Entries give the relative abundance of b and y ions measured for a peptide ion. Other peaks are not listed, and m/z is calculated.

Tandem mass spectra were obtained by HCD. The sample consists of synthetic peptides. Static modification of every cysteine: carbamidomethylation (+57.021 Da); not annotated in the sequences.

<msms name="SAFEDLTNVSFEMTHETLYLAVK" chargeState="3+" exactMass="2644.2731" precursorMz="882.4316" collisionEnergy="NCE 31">
<masses>147.11 159.08 246.18 306.14 317.22 430.30 435.19 537.30 550.21 587.83 593.37 663.30 717.87 791.40 807.50 834.92 884.45 936.54 941.47 977.46 992.00 1048.54 1073.60 1106.05 1170.58 1174.65 1305.69 1434.73 1581.80 1668.83</masses>
<heights>71.2 56.7 64.0 70.1 69.5 33.9 16.1 14.7 31.1 21.9 26.1 15.4 21.2 31.2 27.4 100.0 63.7 28.2 37.7 16.5 59.2 29.3 33.2 51.0 17.1 36.1 42.2 39.6 21.8 29.8</heights>
<label>"y1" "b2" "y2" "b3" "y3" "y4" "b4" "y9++" "b5" "y10++" "y5" "b6" "y12++" "y13++" "y7" "y14++" "y15++" "y8" "y16++" "b9" "y17++" "y18++" "y9" "y19++" "y20++" "y10" "y11" "y12" "y13" "y14"</label>
</msms>

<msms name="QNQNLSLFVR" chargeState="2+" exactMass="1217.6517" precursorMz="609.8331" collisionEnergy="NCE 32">
<masses>175.12 243.11 274.19 371.17 421.26 485.21 488.78 534.34 545.80 598.29 621.37 734.46 848.50 976.56 1044.55 1090.60</masses>
<heights>30.2 25.4 16.4 5.1 38.8 1.4 0.9 35.5 0.3 0.4 100.0 37.3 45.8 31.0 0.2 8.0</heights>
<label>"y1" "b2" "y2" "b3" "y3" "b4" "y8++" "y4" "y9++" "b5" "y5" "y6" "y7" "y8" "b9" "y9"</label>
</msms>

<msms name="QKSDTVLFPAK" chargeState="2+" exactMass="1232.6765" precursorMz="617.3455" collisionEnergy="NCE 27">
<masses>147.11 218.15 257.16 315.20 344.19 462.27 553.32 575.36 674.42 772.42 775.47 890.50 919.49 977.53 1087.58 1105.63</masses>
<heights>18.8 8.2 2.1 100.0 2.1 40.8 13.7 26.4 12.0 6.5 22.0 18.9 8.6 84.5 2.1 1.8</heights>
<label>"y1" "y2" "b2" "y3" "b3" "y4" "y10++" "y5" "y6" "b7" "y7" "y8" "b8" "y9" "b10" "y10"</label>
</msms>

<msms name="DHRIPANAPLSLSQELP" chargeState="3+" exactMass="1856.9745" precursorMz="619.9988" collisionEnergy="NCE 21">
<masses>116.07 229.15 438.23 522.28 543.30 586.81 643.35 686.87 750.90 815.42 871.96 871.98 875.45</masses>
<heights>37.9 7.1 2.5 2.5 3.9 2.3 12.8 9.0 13.5 100.0 85.1 85.1 2.0</heights>
<label>"y1" "y2" "b8++" "b4" "b10++" "b11++" "b12++" "b13++" "b14++" "b15++" "b16++" "y16++" "b8"</label>
</msms>

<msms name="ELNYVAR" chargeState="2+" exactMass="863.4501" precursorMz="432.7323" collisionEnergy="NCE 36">
<masses>175.12 243.13 246.16 254.65 345.22 357.18 508.29 622.33 735.41</masses>
<heights>74.2 6.8 100.0 0.5 75.7 2.2 61.4 86.3 5.9</heights>
<label>"y1" "b2" "y2" "y4++" "y3" "b3" "y4" "y5" "y6"</label>
</msms>